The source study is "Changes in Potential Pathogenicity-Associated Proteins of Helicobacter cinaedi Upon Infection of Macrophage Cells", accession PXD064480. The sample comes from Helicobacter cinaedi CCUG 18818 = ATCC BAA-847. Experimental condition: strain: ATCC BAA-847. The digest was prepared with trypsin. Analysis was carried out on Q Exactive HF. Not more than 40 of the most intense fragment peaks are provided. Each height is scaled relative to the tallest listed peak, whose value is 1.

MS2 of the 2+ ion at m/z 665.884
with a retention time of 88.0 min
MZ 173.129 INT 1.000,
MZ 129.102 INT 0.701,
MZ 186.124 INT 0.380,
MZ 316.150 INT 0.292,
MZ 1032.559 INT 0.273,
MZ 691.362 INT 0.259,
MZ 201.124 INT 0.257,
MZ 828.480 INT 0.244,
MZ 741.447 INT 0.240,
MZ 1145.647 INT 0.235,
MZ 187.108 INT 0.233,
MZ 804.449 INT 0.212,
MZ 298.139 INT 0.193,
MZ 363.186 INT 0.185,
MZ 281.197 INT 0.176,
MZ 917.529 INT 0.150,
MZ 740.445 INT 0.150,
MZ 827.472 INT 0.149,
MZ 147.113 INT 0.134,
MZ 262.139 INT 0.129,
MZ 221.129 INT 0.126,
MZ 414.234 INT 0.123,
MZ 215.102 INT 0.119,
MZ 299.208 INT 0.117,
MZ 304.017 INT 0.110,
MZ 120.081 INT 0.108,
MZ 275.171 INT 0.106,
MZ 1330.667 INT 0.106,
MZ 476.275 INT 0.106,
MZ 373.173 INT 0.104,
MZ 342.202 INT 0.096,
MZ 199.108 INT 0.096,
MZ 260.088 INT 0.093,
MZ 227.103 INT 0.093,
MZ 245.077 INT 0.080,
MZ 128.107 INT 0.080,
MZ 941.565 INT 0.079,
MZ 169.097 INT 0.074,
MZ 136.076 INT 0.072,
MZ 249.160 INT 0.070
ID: GKLDLLSQITDK (99%)
Molecular formula: C58H103N15O20
Calculated mass: 1329.7504 Da
Backbone bonds with an ion: 9 of 11
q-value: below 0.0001
Protein match: Type I restriction enzyme endonuclease subunit (hsdR, A0AAI8QI75)
Location: 736-747
Species: Helicobacter cinaedi
Peak identities:
MZ 173.129 INT 1.000 "n/a",
MZ 129.102 INT 0.701 "y1-H2O",
MZ 186.124 INT 0.380 "b2",
MZ 316.150 INT 0.292 "n/a",
MZ 1032.559 INT 0.273 "y9",
MZ 691.362 INT 0.259 "y6",
MZ 201.124 INT 0.257 "n/a",
MZ 828.480 INT 0.244 "n/a",
MZ 741.447 INT 0.240 "n/a",
MZ 1145.647 INT 0.235 "y10",
MZ 187.108 INT 0.233 "n/a",
MZ 804.449 INT 0.212 "y7",
MZ 298.139 INT 0.193 "n/a",
MZ 363.186 INT 0.185 "y3",
MZ 281.197 INT 0.176 "b3-H2O",
MZ 917.529 INT 0.150 "y8",
MZ 740.445 INT 0.150 "n/a",
MZ 827.472 INT 0.149 "n/a",
MZ 147.113 INT 0.134 "y1",
MZ 262.139 INT 0.129 "y2",
MZ 221.129 INT 0.126 "n/a",
MZ 414.234 INT 0.123 "b4",
MZ 215.102 INT 0.119 "n/a",
MZ 299.208 INT 0.117 "b3",
MZ 304.017 INT 0.110 "n/a",
MZ 120.081 INT 0.108 "n/a",
MZ 275.171 INT 0.106 "n/a",
MZ 1330.667 INT 0.106 "n/a",
MZ 476.275 INT 0.106 "y4",
MZ 373.173 INT 0.104 "n/a",
MZ 342.202 INT 0.096 "internal LDL",
MZ 199.108 INT 0.096 "n/a",
MZ 260.088 INT 0.093 "n/a",
MZ 227.103 INT 0.093 "n/a",
MZ 245.077 INT 0.080 "n/a",
MZ 128.107 INT 0.080 "n/a",
MZ 941.565 INT 0.079 "n/a",
MZ 169.097 INT 0.074 "b2-NH3",
MZ 136.076 INT 0.072 "n/a",
MZ 249.160 INT 0.070 "n/a"